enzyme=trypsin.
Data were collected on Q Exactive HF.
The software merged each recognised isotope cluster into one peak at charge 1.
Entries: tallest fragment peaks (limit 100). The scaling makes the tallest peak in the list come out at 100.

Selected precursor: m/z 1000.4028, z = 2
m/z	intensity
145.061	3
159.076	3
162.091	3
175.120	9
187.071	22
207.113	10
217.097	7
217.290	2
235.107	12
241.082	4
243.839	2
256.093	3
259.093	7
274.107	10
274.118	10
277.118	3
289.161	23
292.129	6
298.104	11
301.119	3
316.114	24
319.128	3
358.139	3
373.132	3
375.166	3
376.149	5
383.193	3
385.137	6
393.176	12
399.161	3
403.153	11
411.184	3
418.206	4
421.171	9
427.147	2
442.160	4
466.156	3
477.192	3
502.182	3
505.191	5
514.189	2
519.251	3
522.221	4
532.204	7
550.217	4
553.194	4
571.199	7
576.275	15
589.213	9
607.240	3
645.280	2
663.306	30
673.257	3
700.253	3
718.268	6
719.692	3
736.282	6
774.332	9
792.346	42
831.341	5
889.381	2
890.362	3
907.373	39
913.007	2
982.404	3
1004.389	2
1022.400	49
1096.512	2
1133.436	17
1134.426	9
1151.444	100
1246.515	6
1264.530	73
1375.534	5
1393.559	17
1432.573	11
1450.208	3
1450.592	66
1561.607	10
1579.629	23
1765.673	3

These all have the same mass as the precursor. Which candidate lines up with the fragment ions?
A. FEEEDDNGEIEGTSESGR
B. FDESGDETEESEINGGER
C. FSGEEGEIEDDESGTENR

C = FSGEEGEIEDDESGTENR.

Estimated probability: 0.99
Fragment assignments: {"y1": 175.12, "y2": 289.16, "y3": 418.21, "y4": 519.25, "y5": 576.28, "y6": 663.31, "y7": 792.35, "y8": 907.37, "y9": 1022.40, "y10": 1151.44, "y11": 1264.53, "y12": 1393.56, "y13": 1450.59, "y14": 1579.63, "b2": 235.11, "b3": 292.13, "b4": 421.17, "b5": 550.22, "b6": 607.24, "b7": 736.28, "y7-18": 774.33, "y9-18": 1004.39, "y10-18": 1133.44, "y10-17": 1134.43, "y11-18": 1246.52, "y13-18": 1432.57, "y14-18": 1561.61, "b2-18": 217.10, "b3-18": 274.12, "b5-18": 532.20, "b7-18": 718.27, "b8-18": 831.34, "a2": 207.11, "a4": 393.18, "a5": 522.22, "int. SG": 145.06, "int. GT": 159.08, "int. GE": 187.07, "int. EE-18": 241.08, "int. EE": 259.09, "int. GEE-18": 298.10, "int. GEE": 316.11, "int. GEEG": 373.13}